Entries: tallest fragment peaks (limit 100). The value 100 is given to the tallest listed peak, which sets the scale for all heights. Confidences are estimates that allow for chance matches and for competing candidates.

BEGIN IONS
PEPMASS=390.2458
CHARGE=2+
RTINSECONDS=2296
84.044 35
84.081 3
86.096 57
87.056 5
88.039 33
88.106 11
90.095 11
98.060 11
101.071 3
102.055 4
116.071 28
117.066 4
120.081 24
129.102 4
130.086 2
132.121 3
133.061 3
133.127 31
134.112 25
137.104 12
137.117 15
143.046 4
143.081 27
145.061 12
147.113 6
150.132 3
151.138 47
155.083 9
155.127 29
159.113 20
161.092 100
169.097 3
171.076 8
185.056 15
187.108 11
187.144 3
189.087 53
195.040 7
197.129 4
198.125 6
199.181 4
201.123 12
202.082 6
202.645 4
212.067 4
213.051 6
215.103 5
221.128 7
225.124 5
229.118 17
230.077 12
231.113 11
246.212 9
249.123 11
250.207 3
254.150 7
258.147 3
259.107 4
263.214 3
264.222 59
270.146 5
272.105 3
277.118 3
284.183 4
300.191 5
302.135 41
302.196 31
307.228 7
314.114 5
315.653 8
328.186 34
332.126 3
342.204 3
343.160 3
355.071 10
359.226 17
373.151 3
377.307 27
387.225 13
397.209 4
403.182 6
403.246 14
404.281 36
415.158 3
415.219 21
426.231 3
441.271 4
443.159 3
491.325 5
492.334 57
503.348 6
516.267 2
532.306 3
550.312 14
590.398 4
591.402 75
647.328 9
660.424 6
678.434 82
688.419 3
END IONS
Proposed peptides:
1) TSVDILK[+4.0251] (prob. 0.65)
2) TSVDIIK[+4.0251] (prob. 0.35)
The I/L forms fit the peaks equally well.
Fragment annotation, taking the likeliest candidate: 151.14 = y1+ | 264.22 = y2+ | 377.31 = y3+ | 492.33 = y4+ | 591.40 = y5+ | 678.43 = y6+ | 189.09 = b2+ | 403.18 = b4+ | 516.27 = b5+ | 133.13 = y1-H2O+ | 134.11 = y1-NH3+ | 246.21 = y2-H2O+ | 660.42 = y6-H2O+ | 171.08 = b2-H2O+ | 270.15 = b3-H2O+ | 161.09 = a2+ | 159.11 = int SV-CO | 169.10 = int SV-H2O | 187.11 = int SV | 201.12 = int DI-CO | 215.10 = int VD | 229.12 = int DI | 302.14 = int SVD | 328.19 = int VDI | 342.20 = int DIL | 415.22 = int SVDI | 441.27 = int VDIL | 86.10 = imm L/I | 88.04 = imm D

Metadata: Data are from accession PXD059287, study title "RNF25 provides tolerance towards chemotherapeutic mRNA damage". The biological material was derived from Homo sapiens. Sample details: strain: HAP1; material: cells; dose: 5 µM; time: 4 hours; extract: diGly (ubiquitin remnant) peptide enrichment. Digestion protease: trypsin. The instrument in this experiment was Q Exactive Plus; ions were fragmented by HCD.